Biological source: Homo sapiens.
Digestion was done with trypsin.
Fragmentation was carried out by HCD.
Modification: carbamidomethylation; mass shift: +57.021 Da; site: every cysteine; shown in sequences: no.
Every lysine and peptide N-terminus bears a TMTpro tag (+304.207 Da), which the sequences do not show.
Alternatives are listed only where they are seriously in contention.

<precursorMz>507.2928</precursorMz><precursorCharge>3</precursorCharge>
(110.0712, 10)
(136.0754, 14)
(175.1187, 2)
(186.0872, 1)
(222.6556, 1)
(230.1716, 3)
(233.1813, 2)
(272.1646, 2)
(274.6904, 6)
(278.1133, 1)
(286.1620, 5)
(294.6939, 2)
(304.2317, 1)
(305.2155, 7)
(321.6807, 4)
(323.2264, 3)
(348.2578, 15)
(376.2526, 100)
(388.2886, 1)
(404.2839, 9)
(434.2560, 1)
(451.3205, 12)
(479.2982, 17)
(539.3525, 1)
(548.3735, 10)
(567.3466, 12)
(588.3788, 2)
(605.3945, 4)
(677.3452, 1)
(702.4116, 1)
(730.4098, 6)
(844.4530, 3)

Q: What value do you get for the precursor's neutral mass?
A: The m/z less the proton mass (1.00728), all multiplied by 3, is 1518.857 Da.

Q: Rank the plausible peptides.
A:
1) VYYNAGPK [0.90]

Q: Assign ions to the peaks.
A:
* 136.0754 = Y immonium
* 274.6904 = y2++
* 305.2155 = whole tag
* 404.2839 = b1
* 451.3205 = y1
* 539.3525 = a2
* 548.3735 = y2
* 567.3466 = b2
* 605.3945 = y3
* 702.4116 = a3
* 730.4098 = b3
* 844.4530 = b4

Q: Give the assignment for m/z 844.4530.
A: That's b4 at m/z 844.4530, in other words the first 4 residues (VYYN), charge 1+.

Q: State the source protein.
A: Protein SCO2 homolog, mitochondrial (SCO2, O43819), residues 207 to 214.